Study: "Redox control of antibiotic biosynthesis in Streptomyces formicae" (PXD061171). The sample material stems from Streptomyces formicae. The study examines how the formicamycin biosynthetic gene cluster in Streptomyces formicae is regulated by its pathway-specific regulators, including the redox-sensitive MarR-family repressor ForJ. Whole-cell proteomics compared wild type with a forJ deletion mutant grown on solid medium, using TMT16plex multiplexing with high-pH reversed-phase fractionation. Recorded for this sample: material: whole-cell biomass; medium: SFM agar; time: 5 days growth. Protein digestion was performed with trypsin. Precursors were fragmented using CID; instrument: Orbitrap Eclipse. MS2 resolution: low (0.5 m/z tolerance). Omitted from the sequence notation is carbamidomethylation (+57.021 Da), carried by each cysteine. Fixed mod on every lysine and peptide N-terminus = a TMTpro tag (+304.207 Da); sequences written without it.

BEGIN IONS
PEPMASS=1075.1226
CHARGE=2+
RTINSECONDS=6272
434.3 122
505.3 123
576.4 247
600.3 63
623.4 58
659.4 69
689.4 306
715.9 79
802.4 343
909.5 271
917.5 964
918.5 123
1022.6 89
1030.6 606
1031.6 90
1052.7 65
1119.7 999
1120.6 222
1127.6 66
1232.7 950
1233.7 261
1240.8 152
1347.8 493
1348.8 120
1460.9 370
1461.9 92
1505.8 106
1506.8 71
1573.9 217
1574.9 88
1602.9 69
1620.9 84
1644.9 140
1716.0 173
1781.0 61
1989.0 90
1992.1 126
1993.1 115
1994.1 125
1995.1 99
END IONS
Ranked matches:
1. EAALLDLPLPLVACPPR (firm)
Calculated monoisotopic mass: 2148.2301 Da
Fragment matches: {"b1": 434.3, "b2": 505.3, "b3": 576.4, "y5": 600.3, "b4": 689.4, "b5": 802.4, "y8": 909.5, "b6": 917.5, "b6 isotope": 918.5, "y9": 1022.6, "b7": 1030.6, "b7 isotope": 1031.6, "y10": 1119.7, "y10 isotope": 1120.6, "b8": 1127.6, "y11": 1232.7, "y11 isotope": 1233.7, "b9": 1240.8, "y12": 1347.8, "y12 isotope": 1348.8, "y13": 1460.9, "y13 isotope": 1461.9, "y14": 1573.9, "y14 isotope": 1574.9, "b13-H2O": 1602.9, "b13": 1620.9, "y15": 1644.9, "y16": 1716.0, "b14": 1781.0}